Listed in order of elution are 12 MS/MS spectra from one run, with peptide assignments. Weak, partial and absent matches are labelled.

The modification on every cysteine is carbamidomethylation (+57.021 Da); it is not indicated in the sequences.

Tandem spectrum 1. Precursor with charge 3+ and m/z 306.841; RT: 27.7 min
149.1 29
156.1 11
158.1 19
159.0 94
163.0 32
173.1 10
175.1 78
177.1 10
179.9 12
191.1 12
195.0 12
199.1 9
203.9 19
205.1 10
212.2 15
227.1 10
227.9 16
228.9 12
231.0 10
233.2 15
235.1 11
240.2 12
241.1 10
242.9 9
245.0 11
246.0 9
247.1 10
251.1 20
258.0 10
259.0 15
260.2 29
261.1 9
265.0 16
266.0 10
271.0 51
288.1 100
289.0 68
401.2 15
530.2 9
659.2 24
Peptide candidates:
- MKEEILR (confidence 85%)
Assignments:
149.1 29 n/a
156.1 11 n/a
158.1 19 n/a
159.0 94 n/a
163.0 32 n/a
173.1 10 n/a
175.1 78 y1+
177.1 10 n/a
179.9 12 n/a
191.1 12 n/a
195.0 12 n/a
199.1 9 n/a
203.9 19 n/a
205.1 10 n/a
212.2 15 n/a
227.1 10 n/a
227.9 16 n/a
228.9 12 n/a
231.0 10 n/a
233.2 15 n/a
235.1 11 n/a
240.2 12 n/a
241.1 10 n/a
242.9 9 n/a
245.0 11 n/a
246.0 9 n/a
247.1 10 n/a
251.1 20 n/a
258.0 10 n/a
259.0 15 n/a
260.2 29 n/a
261.1 9 n/a
265.0 16 n/a
266.0 10 n/a
271.0 51 n/a
288.1 100 y2+
289.0 68 n/a
401.2 15 y3+
530.2 9 y4+
659.2 24 y5+

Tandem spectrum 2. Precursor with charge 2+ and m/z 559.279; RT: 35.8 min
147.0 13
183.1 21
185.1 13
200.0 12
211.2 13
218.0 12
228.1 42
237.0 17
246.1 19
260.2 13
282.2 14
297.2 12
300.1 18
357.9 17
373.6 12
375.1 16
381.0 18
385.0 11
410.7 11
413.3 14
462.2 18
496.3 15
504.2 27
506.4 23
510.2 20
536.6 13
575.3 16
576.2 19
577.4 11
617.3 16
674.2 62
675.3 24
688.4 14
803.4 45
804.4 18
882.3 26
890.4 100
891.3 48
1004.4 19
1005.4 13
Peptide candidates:
- LNSEGLEEAR (confidence 99%)
Assignments:
147.0 13 n/a
183.1 21 n/a
185.1 13 n/a
200.0 12 a2+
211.2 13 n/a
218.0 12 n/a
228.1 42 b2+
237.0 17 n/a
246.1 19 y2+
260.2 13 n/a
282.2 14 n/a
297.2 12 n/a
300.1 18 n/a
357.9 17 n/a
373.6 12 n/a
375.1 16 y3+
381.0 18 n/a
385.0 11 n/a
410.7 11 n/a
413.3 14 n/a
462.2 18 n/a
496.3 15 n/a
504.2 27 y4+
506.4 23 n/a
510.2 20 n/a
536.6 13 n/a
575.3 16 n/a
576.2 19 n/a
577.4 11 n/a
617.3 16 y5+
674.2 62 y6+
675.3 24 y6+ iso1
688.4 14 n/a
803.4 45 y7+
804.4 18 y7+ iso1
882.3 26 n/a
890.4 100 y8+
891.3 48 y8+ iso1
1004.4 19 y9+
1005.4 13 y9+ iso1

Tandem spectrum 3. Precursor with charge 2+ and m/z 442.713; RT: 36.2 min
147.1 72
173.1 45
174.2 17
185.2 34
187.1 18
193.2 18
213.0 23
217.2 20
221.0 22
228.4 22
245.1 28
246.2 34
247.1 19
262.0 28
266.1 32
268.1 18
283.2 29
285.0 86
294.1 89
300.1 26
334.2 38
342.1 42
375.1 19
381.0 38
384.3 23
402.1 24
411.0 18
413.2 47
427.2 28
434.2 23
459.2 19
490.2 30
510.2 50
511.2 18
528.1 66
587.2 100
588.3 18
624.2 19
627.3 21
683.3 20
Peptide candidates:
- NM(ox)IDTFK (confidence 65%)
Assignments:
147.1 72 y1+
173.1 45 n/a
174.2 17 n/a
185.2 34 n/a
187.1 18 n/a
193.2 18 n/a
213.0 23 n/a
217.2 20 n/a
221.0 22 n/a
228.4 22 n/a
245.1 28 b2-NH3+
246.2 34 n/a
247.1 19 n/a
262.0 28 b2+
266.1 32 n/a
268.1 18 n/a
283.2 29 n/a
285.0 86 n/a
294.1 89 y2+
300.1 26 n/a
334.2 38 n/a
342.1 42 n/a
375.1 19 b3+
381.0 38 n/a
384.3 23 n/a
402.1 24 n/a
411.0 18 n/a
413.2 47 n/a
427.2 28 n/a
434.2 23 n/a
459.2 19 n/a
490.2 30 b4+
510.2 50 y4+
511.2 18 y4+ iso1
528.1 66 n/a
587.2 100 n/a
588.3 18 n/a
624.2 19 n/a
627.3 21 n/a
683.3 20 n/a

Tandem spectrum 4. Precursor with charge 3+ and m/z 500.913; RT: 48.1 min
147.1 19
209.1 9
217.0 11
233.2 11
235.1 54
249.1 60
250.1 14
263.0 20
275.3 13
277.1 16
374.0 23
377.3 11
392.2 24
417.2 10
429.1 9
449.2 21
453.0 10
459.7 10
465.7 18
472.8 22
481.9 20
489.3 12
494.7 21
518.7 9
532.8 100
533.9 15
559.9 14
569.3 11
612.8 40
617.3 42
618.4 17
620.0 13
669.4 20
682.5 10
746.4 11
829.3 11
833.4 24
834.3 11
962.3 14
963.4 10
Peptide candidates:
- EFSTMVSTTELQK (confidence 70%)
Assignments:
147.1 19 y1+
209.1 9 n/a
217.0 11 n/a
233.2 11 n/a
235.1 54 n/a
249.1 60 a2+
250.1 14 n/a
263.0 20 n/a
275.3 13 y2+
277.1 16 b2+
374.0 23 n/a
377.3 11 n/a
392.2 24 n/a
417.2 10 n/a
429.1 9 n/a
449.2 21 n/a
453.0 10 n/a
459.7 10 n/a
465.7 18 n/a
472.8 22 n/a
481.9 20 n/a
489.3 12 n/a
494.7 21 n/a
518.7 9 y9++
532.8 100 n/a
533.9 15 n/a
559.9 14 n/a
569.3 11 y10++
612.8 40 y11++
617.3 42 n/a
618.4 17 n/a
620.0 13 n/a
669.4 20 n/a
682.5 10 n/a
746.4 11 n/a
829.3 11 n/a
833.4 24 n/a
834.3 11 n/a
962.3 14 n/a
963.4 10 n/a

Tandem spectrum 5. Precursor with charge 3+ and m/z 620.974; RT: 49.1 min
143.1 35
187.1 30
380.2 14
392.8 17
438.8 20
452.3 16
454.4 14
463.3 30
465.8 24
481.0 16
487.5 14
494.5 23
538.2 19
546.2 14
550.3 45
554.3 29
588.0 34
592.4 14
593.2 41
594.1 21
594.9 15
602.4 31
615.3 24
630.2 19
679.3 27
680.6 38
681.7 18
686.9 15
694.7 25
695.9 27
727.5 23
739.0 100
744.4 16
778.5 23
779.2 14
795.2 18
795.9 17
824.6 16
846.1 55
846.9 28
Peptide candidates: no reliable match

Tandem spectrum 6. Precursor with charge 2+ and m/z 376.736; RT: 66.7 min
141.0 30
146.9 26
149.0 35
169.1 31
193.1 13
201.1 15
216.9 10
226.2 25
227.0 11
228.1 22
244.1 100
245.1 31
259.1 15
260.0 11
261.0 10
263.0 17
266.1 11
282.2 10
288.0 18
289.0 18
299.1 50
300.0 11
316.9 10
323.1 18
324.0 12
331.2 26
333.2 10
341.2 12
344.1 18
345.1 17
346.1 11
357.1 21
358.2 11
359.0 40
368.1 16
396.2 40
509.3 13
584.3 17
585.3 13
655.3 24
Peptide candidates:
- LNAIPPK (confidence 70%)
Assignments:
141.0 30 n/a
146.9 26 y1+
149.0 35 n/a
169.1 31 n/a
193.1 13 n/a
201.1 15 n/a
216.9 10 n/a
226.2 25 y2-H2O+
227.0 11 n/a
228.1 22 b2+
244.1 100 y2+
245.1 31 n/a
259.1 15 n/a
260.0 11 n/a
261.0 10 n/a
263.0 17 n/a
266.1 11 n/a
282.2 10 b3-NH3+
288.0 18 n/a
289.0 18 n/a
299.1 50 b3+
300.0 11 n/a
316.9 10 n/a
323.1 18 y3-H2O+
324.0 12 n/a
331.2 26 n/a
333.2 10 n/a
341.2 12 y3+
344.1 18 n/a
345.1 17 n/a
346.1 11 n/a
357.1 21 n/a
358.2 11 n/a
359.0 40 n/a
368.1 16 n/a
396.2 40 n/a
509.3 13 b5+
584.3 17 n/a
585.3 13 n/a
655.3 24 n/a

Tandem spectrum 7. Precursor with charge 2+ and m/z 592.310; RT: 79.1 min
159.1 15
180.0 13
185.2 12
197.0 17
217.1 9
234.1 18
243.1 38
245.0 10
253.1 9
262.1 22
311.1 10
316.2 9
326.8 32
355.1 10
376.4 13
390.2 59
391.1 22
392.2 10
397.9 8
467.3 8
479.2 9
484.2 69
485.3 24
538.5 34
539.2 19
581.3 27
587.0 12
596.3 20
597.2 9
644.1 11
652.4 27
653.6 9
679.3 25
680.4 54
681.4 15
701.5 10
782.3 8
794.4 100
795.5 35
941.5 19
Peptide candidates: none found

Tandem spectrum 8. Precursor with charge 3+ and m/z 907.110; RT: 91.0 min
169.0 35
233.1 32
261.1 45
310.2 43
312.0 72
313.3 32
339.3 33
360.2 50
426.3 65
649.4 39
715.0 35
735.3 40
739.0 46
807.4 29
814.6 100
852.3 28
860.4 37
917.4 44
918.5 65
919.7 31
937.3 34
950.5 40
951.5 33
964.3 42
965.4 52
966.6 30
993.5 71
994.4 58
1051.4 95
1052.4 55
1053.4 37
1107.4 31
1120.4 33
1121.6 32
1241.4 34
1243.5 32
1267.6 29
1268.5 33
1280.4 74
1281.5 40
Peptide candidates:
- MEILMTVSKFASICTM(ox)GANASALEK (confidence 40%)
- MEILM(ox)TVSKFASICTMGANASALEK (confidence 5%)
The doubt is over which residue is modified.
Assignments for the leading candidate:
169.0 35 n/a
233.1 32 a2+
261.1 45 b2+
310.2 43 n/a
312.0 72 n/a
313.3 32 n/a
339.3 33 n/a
360.2 50 n/a
426.3 65 n/a
649.4 39 n/a
715.0 35 n/a
735.3 40 y14++
739.0 46 n/a
807.4 29 n/a
814.6 100 n/a
852.3 28 n/a
860.4 37 y9+
917.4 44 n/a
918.5 65 n/a
919.7 31 n/a
937.3 34 n/a
950.5 40 n/a
951.5 33 n/a
964.3 42 n/a
965.4 52 n/a
966.6 30 n/a
993.5 71 n/a
994.4 58 n/a
1051.4 95 b19++ or y20++
1052.4 55 n/a
1053.4 37 n/a
1107.4 31 n/a
1120.4 33 n/a
1121.6 32 n/a
1241.4 34 n/a
1243.5 32 n/a
1267.6 29 n/a
1268.5 33 y12+
1280.4 74 n/a
1281.5 40 n/a

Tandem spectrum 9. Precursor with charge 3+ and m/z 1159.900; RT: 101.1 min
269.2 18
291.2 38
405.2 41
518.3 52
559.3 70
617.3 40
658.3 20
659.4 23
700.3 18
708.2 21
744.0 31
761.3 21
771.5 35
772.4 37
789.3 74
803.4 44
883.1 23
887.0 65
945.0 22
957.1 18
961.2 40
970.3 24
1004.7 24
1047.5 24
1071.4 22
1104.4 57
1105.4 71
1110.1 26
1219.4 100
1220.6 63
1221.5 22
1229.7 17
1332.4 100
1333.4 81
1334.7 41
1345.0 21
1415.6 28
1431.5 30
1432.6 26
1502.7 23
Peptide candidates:
- LGAFGLTEPNAGTDAAGQTTTAVLDGDEWVLNGSK selected as M+1 (confidence 90%)
Assignments:
269.2 18 n/a
291.2 38 y3+
405.2 41 y4+
518.3 52 y5+
559.3 70 b6+
617.3 40 y6+
658.3 20 n/a
659.4 23 n/a
700.3 18 n/a
708.2 21 b15++
744.0 31 b16++
761.3 21 a8+
771.5 35 n/a
772.4 37 b17++
789.3 74 b8+
803.4 44 y7+
883.1 23 n/a
887.0 65 b19++
945.0 22 n/a
957.1 18 n/a
961.2 40 n/a
970.3 24 n/a
1004.7 24 n/a
1047.5 24 y9+
1071.4 22 b11+
1104.4 57 y10+
1105.4 71 n/a
1110.1 26 n/a
1219.4 100 y11+
1220.6 63 y11+ iso1
1221.5 22 n/a
1229.7 17 b13+
1332.4 100 y12+
1333.4 81 y12+ iso1
1334.7 41 n/a
1345.0 21 y27++
1415.6 28 b15+
1431.5 30 y13+
1432.6 26 y13+ iso1
1502.7 23 y14+

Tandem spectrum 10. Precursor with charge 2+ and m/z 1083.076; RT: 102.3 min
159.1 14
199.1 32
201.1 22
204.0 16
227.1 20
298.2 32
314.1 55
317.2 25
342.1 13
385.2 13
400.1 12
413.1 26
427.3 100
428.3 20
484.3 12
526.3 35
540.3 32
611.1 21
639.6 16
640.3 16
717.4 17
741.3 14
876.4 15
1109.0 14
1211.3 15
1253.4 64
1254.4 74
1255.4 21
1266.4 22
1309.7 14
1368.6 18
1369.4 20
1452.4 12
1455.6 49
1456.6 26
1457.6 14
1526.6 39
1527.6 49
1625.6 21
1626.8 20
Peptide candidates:
- LIAEIVASDPEFYSEAILGK (confidence 99%)
Assignments:
159.1 14 n/a
199.1 32 a2+
201.1 22 n/a
204.0 16 y2+
227.1 20 b2+
298.2 32 b3+
314.1 55 n/a
317.2 25 y3+
342.1 13 n/a
385.2 13 n/a
400.1 12 n/a
413.1 26 y4-NH3+
427.3 100 b4+
428.3 20 b4+ iso1
484.3 12 y5-NH3+
526.3 35 n/a
540.3 32 b5+
611.1 21 n/a
639.6 16 n/a
640.3 16 n/a
717.4 17 y7+
741.3 14 n/a
876.4 15 n/a
1109.0 14 n/a
1211.3 15 n/a
1253.4 64 y11+
1254.4 74 n/a
1255.4 21 n/a
1266.4 22 n/a
1309.7 14 n/a
1368.6 18 y12+
1369.4 20 n/a
1452.4 12 n/a
1455.6 49 y13+
1456.6 26 y13+ iso1
1457.6 14 n/a
1526.6 39 y14+
1527.6 49 n/a
1625.6 21 y15+
1626.8 20 y15+ iso1

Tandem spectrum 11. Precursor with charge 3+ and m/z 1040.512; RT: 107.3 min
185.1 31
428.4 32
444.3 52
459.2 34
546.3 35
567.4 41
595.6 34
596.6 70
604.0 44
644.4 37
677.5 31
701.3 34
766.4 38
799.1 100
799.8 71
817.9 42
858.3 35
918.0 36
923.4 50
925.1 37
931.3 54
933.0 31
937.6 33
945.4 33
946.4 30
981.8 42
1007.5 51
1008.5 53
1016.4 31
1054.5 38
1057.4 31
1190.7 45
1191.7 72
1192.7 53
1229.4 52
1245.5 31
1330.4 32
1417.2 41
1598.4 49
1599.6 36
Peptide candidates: no peptide assigned

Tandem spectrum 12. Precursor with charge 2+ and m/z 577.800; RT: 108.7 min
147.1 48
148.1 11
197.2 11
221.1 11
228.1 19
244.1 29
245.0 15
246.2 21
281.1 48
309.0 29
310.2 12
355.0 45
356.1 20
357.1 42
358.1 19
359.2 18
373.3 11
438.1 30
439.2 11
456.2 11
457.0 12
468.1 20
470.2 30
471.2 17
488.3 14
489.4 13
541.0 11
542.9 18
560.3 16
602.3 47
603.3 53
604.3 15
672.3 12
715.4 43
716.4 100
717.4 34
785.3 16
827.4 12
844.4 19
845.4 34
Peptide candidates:
- VLFPVCEYK (confidence 20%)
- RASCQLPHGK selected as M+1 (confidence 10%)
The fragments do not clearly separate these candidates.
Assignments for the leading candidate:
147.1 48 y1+
148.1 11 n/a
197.2 11 n/a
221.1 11 n/a
228.1 19 n/a
244.1 29 n/a
245.0 15 n/a
246.2 21 n/a
281.1 48 n/a
309.0 29 n/a
310.2 12 n/a
355.0 45 n/a
356.1 20 n/a
357.1 42 n/a
358.1 19 n/a
359.2 18 n/a
373.3 11 n/a
438.1 30 n/a
439.2 11 n/a
456.2 11 n/a
457.0 12 n/a
468.1 20 n/a
470.2 30 n/a
471.2 17 n/a
488.3 14 n/a
489.4 13 n/a
541.0 11 n/a
542.9 18 n/a
560.3 16 n/a
602.3 47 n/a
603.3 53 n/a
604.3 15 n/a
672.3 12 n/a
715.4 43 n/a
716.4 100 b6+
717.4 34 b6+ iso1
785.3 16 n/a
827.4 12 b7-H2O+
844.4 19 n/a
845.4 34 b7+

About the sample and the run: Enzyme: trypsin. The instrument was Orbitrap Fusion, and the fragmentation method was HCD. The fragment scans are low resolution (about ±0.5 m/z).